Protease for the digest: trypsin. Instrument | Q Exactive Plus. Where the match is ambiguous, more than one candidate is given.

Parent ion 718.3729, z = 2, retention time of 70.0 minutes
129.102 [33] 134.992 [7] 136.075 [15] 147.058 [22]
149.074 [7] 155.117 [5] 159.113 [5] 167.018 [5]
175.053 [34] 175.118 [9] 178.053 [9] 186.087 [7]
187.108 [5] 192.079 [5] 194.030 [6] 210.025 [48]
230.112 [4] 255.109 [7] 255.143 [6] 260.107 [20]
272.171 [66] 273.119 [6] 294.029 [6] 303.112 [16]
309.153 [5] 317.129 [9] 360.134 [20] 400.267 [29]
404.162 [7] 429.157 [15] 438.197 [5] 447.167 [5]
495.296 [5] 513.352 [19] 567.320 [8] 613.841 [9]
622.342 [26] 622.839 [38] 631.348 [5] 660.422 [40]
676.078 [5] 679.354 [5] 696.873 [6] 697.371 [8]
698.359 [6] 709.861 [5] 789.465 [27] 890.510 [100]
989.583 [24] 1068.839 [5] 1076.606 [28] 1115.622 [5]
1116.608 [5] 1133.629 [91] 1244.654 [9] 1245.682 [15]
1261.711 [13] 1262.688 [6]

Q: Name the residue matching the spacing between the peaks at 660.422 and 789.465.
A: For a gap of 129.043, the match is glutamate (E), with residue mass 129.043.

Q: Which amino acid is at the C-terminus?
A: Arginine, R.

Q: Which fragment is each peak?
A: {"a1": 147.058, "internal SV-CO": 159.113, "b1": 175.053, "y1": 175.118, "internal QG": 186.087, "internal SV": 187.108, "internal QGS-H2O": 255.109, "y2-NH3": 255.143, "y2": 272.171, "internal QGS": 273.119, "b2": 303.112, "b3": 360.134, "y3": 400.267, "b4-H2O": 429.157, "b4": 447.167, "y8^2": 495.296, "y4": 513.352, "y10^2": 567.320, "y11-H2O^2": 622.342, "y11-NH3^2": 622.839, "y11^2": 631.348, "y5": 660.422, "precursor-NH3^2": 709.861, "y6": 789.465, "y7": 890.510, "y8": 989.583, "y9": 1076.606, "y10-H2O": 1115.622, "y10-NH3": 1116.608, "y10": 1133.629, "y11-NH3": 1244.654, "y11": 1261.711}

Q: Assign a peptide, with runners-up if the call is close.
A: (carb)-MQGSVTEFLKPR
Probability: 0.90

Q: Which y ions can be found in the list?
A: y1, y2, y3, y4, y5, y6, y7, y8, y9, y10 and y11.

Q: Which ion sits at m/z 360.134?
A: The m/z 360.134 peak is b3, meaning the first 3 residues (MQG), charge 1+.

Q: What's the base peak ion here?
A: The peak at m/z 890.510 is the ion y7, which here means the last 7 residues (TEFLKPR), charge 1+.